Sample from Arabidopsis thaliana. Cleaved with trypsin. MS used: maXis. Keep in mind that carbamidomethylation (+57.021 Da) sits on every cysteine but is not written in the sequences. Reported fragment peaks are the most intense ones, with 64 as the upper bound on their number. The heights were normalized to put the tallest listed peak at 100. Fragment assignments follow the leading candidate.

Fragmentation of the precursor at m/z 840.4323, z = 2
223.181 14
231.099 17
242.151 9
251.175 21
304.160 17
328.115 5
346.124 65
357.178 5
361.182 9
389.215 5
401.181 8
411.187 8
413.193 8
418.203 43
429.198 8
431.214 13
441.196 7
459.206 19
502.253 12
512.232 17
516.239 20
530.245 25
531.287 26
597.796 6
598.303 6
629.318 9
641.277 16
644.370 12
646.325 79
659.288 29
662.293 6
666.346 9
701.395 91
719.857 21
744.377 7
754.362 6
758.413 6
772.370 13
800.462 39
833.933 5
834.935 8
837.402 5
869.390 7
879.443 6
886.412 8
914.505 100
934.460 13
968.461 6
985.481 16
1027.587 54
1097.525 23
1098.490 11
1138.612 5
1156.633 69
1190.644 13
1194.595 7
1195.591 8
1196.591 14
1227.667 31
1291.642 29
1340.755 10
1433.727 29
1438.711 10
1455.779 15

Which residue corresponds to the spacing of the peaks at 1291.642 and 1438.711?
A gap of 147.069 fits phenylalanine (F), residue mass 147.068.

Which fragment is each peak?
304.160 (y2 +ER); 516.239 (y4 +PD); 629.318 (y5 +I); 1097.525 (y9); 1194.595 (y10 +P); 597.796 (y10^2); 1291.642 (y11 +P); 646.325 (y11^2); 1438.711 (y12 +F); 719.857 (y12^2); 242.151 (b2 +LQ); 389.215 (b3 +F); 401.181 (y3-H2O); 598.303 (y10^2+i); 1195.591 (y10+i)

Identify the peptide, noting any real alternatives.
1. LQFPPPANWIPDER - 99%